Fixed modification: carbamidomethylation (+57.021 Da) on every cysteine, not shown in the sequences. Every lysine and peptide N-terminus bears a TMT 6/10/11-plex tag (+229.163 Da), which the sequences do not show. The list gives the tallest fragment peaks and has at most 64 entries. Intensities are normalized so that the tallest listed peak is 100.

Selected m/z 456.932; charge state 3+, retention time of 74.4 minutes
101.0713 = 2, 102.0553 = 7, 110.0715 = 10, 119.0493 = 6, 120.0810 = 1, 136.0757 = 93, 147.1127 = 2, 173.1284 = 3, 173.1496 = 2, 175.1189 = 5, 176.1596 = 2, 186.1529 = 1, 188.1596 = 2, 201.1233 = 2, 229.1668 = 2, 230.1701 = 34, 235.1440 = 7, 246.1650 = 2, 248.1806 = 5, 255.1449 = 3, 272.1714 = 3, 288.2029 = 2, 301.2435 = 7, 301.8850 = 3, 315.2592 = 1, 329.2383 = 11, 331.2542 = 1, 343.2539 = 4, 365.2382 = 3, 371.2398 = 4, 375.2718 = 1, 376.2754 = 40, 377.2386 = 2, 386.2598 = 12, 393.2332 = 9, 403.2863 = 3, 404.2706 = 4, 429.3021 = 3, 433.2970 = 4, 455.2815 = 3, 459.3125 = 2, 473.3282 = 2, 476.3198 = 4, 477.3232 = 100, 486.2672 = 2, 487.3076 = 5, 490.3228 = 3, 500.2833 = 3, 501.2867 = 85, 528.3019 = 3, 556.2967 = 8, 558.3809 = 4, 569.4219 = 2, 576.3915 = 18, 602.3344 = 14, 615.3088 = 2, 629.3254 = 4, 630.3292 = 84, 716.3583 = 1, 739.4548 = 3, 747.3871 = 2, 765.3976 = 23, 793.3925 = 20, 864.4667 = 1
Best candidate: VGN[+0.9840]EYVTK
Confidence: 0.99
Close rivals: none found
Mods: deamidation on N3 | Elemental formula: C56[13C]8H103N11[15N]2O19 | Theoretical neutral mass: 1367.7702 Da | Intensity explained: 80% | Observed mass: 1367.774 Da | Order taken from the database: none
Ion assignments: Imm-E (102.06), Imm-Y (136.08), internal VT-CO (173.13), internal VT (201.12), cleaved tag (230.17), a1+ (301.24), b1+ (329.24), y1+ (376.28), b2+ (386.26), y2-H2O+ (459.31), y2+ (477.32), b3+ (501.29), y3-H2O+ (558.38), y3+ (576.39), a4+ (602.33), b4+ (630.33), y4+ (739.45), a5+ (765.40), b5+ (793.39)

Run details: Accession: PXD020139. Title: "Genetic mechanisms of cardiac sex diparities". This sample is of Mus musculus origin. Experimental condition: material: heart; mixed conditions: sexes and strains or genotypes in one TMT set; fraction: 3. The protease here was trypsin. Instrument: Q Exactive HF; fragmentation: HCD.